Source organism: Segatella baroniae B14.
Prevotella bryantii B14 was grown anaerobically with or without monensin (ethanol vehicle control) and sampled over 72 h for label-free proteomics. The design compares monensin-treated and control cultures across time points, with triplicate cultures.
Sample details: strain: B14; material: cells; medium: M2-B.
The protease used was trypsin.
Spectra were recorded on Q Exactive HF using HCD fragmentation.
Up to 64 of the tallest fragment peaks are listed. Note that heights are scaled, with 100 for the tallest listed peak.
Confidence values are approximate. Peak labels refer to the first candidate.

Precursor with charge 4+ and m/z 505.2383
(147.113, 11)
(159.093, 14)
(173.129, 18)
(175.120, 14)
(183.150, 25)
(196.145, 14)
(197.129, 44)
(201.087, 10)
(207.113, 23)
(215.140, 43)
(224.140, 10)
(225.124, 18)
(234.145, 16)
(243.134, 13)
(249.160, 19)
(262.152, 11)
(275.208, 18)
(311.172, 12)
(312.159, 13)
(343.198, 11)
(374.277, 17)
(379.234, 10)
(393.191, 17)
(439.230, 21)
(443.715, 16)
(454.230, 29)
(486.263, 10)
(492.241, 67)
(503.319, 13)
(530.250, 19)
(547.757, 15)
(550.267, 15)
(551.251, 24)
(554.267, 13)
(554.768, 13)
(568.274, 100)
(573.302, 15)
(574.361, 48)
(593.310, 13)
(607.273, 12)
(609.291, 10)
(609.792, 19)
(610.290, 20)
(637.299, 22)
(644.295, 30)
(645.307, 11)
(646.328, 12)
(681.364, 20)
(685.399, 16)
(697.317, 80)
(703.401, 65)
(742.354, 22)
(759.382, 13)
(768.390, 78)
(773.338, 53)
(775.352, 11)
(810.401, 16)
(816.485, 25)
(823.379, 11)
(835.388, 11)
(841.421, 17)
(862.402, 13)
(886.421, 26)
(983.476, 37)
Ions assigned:
| m/z | ion |
|---|---|
| 175.120 | y1 |
| 207.113 | a2 |
| 262.152 | y2 |
| 393.191 | y3 |
| 443.715 | y7++ |
| 454.230 | internal-PLEN |
| 492.241 | y8++ |
| 530.250 | y4 |
| 547.757 | y9-H2O++ |
| 607.273 | b5 |
| 644.295 | y5 |
| 773.338 | y6 |
| 835.388 | b7 |
| 886.421 | y7 |
| 983.476 | y8 |
Putative peptide: YADKEIDAEPLENHMSR (secure)
Molecular formula: C85H132N24O31S | Precursor error: +1.5 ppm | Intensity explained: 26% | Protein: Gylcosyl hydrolase 115 C-terminal domain-containing protein (PBR_1604, D8DVJ8) | Protein's organism: Segatella baroniae